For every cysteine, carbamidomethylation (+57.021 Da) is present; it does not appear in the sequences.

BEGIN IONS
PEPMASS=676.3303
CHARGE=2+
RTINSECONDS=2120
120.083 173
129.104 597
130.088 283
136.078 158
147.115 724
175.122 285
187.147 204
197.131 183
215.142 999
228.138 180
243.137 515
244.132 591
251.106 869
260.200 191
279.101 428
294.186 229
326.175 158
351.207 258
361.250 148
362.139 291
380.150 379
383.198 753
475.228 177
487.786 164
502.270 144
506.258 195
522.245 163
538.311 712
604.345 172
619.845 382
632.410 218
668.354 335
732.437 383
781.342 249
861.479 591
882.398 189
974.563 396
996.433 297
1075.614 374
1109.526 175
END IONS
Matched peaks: a2 = 215.142, y1 = 147.115, y1-H2O = 129.104, b2 = 243.137, y8 = 996.433, y1-NH3 = 130.088, y6 = 781.342, y7 = 882.398, y9 = 1109.526, y4 = 522.245
Top candidate: EILNTMQNNM[Oxidation]K
Conf.: 80%
Close rivals: EILNTM[Oxidation]QNNMK [15%]
From protein: LCP family protein (RAK27_08150, A0AAW9K4K3) | Location: 236-246 | Protein's organism: Carnobacterium maltaromaticum | Observed mass: 1350.646 Da

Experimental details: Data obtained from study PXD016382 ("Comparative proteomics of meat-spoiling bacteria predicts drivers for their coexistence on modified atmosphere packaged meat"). The sample: material: bacterial cells; medium: meat simulation medium; time: exponential growth phase. The protease here was trypsin. Fragmentation by HCD; spectra measured on Q Exactive HF-X.